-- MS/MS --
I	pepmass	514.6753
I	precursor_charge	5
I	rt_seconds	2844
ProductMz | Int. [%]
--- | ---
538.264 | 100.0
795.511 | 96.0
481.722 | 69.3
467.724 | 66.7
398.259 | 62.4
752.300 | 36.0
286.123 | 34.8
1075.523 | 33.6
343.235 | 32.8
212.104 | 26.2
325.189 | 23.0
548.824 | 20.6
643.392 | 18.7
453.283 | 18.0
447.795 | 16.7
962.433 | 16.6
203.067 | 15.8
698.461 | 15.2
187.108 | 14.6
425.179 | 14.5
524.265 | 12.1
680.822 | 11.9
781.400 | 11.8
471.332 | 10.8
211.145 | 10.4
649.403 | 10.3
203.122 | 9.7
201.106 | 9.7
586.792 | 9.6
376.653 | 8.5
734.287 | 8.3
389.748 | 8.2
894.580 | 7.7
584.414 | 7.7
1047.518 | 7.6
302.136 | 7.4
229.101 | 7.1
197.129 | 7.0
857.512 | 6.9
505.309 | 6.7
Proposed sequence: VMC(cam)HSHPLLPMGLSDVPNLKPVK - 0.99
Calculated mass: 2568.3379 Da | Explained intensity: 85% | Backbone bonds with an ion: 14 of 22 | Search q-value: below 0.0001 | Organism: Gibberella zeae | Residues the ladder does not order: V1-H6, M11-G12, P21-K23
Explained peaks: 343.24 y3 | 471.33 y4 | 584.41 y5 | 698.46 y6 | 795.51 y7 | 398.26 y7++ | 894.58 y8 | 447.80 y8++ | 505.31 y9++ | 548.82 y10++ | 752.30 b6 | 376.65 b6++ | 425.18 b7++ | 962.43 b8 | 481.72 b8++ | 1075.52 b9 | 538.26 b9++ | 586.79 b10++ | 680.82 b12++ | 389.75 y7-NH3++ | 734.29 b6-H2O | 203.12 a2 | 197.13 internal VP | 201.11 internal PM-CO | 203.07 internal SD | 211.15 internal PL | 212.10 internal PN | 229.10 internal PM | 286.12 internal PMG | 302.14 internal SDV | 325.19 internal PNL | 453.28 internal PNLK | 649.40 internal PNLKPV

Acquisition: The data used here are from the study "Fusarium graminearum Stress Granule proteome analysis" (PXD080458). organism=Fusarium graminearum. Proteins were subjected to digestion with trypsin. The measurements were made on Q Exactive.